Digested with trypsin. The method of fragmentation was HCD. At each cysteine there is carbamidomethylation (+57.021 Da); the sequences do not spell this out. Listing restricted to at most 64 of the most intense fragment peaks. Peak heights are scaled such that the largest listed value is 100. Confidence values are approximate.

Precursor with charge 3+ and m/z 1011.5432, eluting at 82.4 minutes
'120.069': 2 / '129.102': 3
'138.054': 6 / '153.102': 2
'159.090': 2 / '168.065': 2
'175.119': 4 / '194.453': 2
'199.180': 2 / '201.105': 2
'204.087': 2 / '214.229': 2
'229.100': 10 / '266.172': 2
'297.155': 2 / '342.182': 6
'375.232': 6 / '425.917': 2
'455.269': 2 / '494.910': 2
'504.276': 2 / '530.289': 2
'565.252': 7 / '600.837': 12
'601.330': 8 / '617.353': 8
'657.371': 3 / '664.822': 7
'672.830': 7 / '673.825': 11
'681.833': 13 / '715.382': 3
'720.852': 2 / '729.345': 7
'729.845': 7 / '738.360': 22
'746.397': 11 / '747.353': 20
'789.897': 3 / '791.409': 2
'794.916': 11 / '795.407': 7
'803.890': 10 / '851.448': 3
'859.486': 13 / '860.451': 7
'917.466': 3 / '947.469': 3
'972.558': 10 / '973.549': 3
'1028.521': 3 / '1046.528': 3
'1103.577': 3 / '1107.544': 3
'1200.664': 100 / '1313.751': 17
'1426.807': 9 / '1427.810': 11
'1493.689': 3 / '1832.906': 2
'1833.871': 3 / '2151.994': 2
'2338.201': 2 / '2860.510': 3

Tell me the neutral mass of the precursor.
3031.608 Da = 3 × (m/z − 1.00728).

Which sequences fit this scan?
MPAQHPLATVGSSSEILLPMLLELETVR
Probability correct: 0.99
Alternatives: nothing close

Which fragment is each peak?
y10 (1200.664), b15-H2O(2+) (738.360), b15(2+) (747.353), y11 (1313.751), y7 (859.486), y10(2+) (600.837), b14-H2O(2+) (673.825), y6 (746.397), y12 iso1 (1427.810), b16(2+) (803.890), b2 (229.100), y8 (972.558), y12 (1426.807), y5 (617.353), b5 (565.252), b17(2+) (860.451), int(LPM) (342.182), y3 (375.232), y1 (175.119), y11(2+) (657.371), b11 (1103.577), b15 (1493.689), b10-H2O (1028.521), b9 (947.469), b10 (1046.528), b17-H2O(2+) (851.448), y4 (504.276), int(LLPM) (455.269), int(PAQ) (297.155), a2 (201.105)

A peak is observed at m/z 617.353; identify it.
m/z 617.353 is identified as y5, representing the last 5 residues (LETVR), charge 1+.

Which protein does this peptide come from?
Golgi-associated RAB2 interactor protein 5B (GARIN5B, Q8N5Q1), residues 860 to 887.